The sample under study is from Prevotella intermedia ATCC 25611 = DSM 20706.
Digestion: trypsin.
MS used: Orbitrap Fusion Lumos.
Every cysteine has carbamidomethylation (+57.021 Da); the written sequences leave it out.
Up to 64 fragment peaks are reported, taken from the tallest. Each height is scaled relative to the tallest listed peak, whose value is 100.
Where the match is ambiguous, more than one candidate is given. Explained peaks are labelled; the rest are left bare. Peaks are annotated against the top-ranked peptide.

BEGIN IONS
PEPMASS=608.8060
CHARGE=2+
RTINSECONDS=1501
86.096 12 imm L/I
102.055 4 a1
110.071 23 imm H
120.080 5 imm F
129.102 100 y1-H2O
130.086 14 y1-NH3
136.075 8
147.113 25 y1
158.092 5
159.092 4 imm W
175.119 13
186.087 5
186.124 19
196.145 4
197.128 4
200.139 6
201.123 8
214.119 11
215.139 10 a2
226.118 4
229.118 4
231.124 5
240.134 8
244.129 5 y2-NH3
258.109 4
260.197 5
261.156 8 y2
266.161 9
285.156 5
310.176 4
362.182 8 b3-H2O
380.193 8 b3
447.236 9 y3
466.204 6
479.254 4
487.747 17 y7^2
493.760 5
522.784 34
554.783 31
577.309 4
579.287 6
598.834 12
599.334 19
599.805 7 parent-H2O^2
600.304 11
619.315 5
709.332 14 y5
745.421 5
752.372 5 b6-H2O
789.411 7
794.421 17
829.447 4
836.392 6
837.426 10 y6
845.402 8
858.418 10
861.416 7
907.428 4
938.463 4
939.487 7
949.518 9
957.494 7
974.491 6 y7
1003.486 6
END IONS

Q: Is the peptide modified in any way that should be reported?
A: No, none.

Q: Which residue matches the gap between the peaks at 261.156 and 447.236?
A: Spacing 186.080 -> tryptophan (W), residue mass 186.079.

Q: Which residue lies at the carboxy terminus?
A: Lysine, written K.

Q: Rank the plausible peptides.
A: ELHKFDWNK
Estimated confidence: high